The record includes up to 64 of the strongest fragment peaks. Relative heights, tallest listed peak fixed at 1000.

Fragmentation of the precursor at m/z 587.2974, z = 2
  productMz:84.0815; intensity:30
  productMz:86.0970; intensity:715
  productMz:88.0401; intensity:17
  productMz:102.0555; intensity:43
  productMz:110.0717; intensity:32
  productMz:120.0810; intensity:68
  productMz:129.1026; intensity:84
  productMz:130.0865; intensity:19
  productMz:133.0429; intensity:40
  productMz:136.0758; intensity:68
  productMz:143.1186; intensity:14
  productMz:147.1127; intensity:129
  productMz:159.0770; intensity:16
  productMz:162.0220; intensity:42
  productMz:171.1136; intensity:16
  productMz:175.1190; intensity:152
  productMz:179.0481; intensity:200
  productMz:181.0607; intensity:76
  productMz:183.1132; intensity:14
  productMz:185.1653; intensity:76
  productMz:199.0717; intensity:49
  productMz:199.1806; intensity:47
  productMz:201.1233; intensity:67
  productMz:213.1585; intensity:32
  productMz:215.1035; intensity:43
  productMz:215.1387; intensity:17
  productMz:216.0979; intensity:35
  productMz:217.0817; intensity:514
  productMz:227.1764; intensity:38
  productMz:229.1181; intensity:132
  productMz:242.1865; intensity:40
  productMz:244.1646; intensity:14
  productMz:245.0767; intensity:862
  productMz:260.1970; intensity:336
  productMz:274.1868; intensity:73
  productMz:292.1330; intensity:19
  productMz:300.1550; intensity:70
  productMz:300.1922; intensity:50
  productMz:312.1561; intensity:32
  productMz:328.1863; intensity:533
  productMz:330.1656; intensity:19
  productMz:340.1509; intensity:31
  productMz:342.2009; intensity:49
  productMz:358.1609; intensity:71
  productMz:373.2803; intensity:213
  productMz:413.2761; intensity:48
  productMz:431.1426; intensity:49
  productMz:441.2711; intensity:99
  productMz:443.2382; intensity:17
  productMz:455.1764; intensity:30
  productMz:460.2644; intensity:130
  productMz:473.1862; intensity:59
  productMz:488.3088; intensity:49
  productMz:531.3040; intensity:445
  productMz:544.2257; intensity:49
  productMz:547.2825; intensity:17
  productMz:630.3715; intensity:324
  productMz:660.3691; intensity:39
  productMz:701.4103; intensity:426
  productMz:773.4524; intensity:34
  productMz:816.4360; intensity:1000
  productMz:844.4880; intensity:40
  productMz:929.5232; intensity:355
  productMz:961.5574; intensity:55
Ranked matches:
* DEIDAVAWVR | high
Modified residues: none | Formula: C52H80N14O17 | Monoisotopic mass: 1172.5826 Da | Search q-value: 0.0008 | Measured neutral mass: 1172.580 Da
Peak annotations: y1 (175.1190); y2 (274.1868); y3 (460.2644); y4 (531.3040); y5 (630.3715); y6 (701.4103); y7 (816.4360); y8 (929.5232); b2 (245.0767); b3 (358.1609); b4 (473.1862); b5 (544.2257); y3-NH3 (443.2382); b3-H2O (340.1509); b4-H2O (455.1764); a1 (88.0401); a2 (217.0817); a3 (330.1656); internal AV-CO (143.1186); internal AV (171.1136); internal ID-CO (201.1233); internal ID (229.1181); internal IDA (300.1550); immonium L/I (86.0970); immonium E (102.0555)

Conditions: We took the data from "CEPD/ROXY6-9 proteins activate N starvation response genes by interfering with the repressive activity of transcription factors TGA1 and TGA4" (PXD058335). The sample is from Arabidopsis thaliana. Sample conditions: strain: Col-0; material: root; treatment: biotin 150 µM, 1 h; extract: streptavidin pull-down of biotinylated proteins. Protein cleavage by trypsin. The spectra were recorded on Q Exactive HF. Fragment peaks have been charge-reduced to 1+ wherever their charge could be determined.